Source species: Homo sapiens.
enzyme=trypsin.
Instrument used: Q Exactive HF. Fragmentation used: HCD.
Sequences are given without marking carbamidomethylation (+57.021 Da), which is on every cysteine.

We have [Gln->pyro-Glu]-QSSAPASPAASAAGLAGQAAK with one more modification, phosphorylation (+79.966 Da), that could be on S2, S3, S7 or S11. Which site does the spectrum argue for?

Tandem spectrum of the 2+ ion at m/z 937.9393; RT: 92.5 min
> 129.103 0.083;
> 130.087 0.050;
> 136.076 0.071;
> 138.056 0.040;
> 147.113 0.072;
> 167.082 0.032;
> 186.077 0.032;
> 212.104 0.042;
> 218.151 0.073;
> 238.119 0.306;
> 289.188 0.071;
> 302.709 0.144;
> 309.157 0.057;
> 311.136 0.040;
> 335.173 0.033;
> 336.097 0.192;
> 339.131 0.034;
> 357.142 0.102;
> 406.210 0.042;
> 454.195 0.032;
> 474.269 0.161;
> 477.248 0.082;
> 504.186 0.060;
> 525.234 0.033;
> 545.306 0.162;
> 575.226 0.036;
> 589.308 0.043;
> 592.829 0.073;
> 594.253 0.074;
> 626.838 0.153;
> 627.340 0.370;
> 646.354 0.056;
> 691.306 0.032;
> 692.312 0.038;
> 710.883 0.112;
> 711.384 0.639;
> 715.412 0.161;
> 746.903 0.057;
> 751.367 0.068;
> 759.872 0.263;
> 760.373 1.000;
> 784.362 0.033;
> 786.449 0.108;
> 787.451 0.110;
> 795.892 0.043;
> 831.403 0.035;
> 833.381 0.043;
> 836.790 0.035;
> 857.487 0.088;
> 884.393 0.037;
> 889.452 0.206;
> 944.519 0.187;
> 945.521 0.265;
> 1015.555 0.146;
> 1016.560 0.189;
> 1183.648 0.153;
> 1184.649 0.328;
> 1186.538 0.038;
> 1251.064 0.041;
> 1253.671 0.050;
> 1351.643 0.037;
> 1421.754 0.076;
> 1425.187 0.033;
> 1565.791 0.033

Result: site S7, [Gln->pyro-Glu]-QSSAPAS[Phospho]PAASAAGLAGQAAK. S7 fits b(4) at 357.142, b(6) at 525.234 and y(17)^2 at 759.872; the alternative, S3, fails to. For y(11) at 944.519, y(12) at 1015.555 and y(14) at 1183.648, S7 gives a match and placement on S11 gives none. Modification at S7 explains b(4) at 357.142, b(6) at 525.234 and y(17)^2 at 759.872; modification at S2 does not.

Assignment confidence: secure, 99%
Peak assignments:
y(17)^2	759.872
int(PAS[Phospho])	336.097
y(11)	944.519
y(6)	545.306
y(5)	474.269
y(8)	715.412
y(15)-98^2	626.838
y(14)	1183.648
y(12)	1015.555
y(17)-98^2	710.883
y(9) M+1	787.451
y(9)	786.449
b(4)	357.142
y(10)	857.487
y(1)-18	129.103
b(7)-98	594.253
y(2)	218.151
y(1)	147.113
y(3)	289.188
int(PAS[Phospho]PA)	504.186
y(1)-17	130.087
b(10)-98	833.381
int(PAS[Phospho]PAA)	575.226
b(4)-18	339.131
b(6)	525.234
b(8)-98	691.306
b(5)	454.195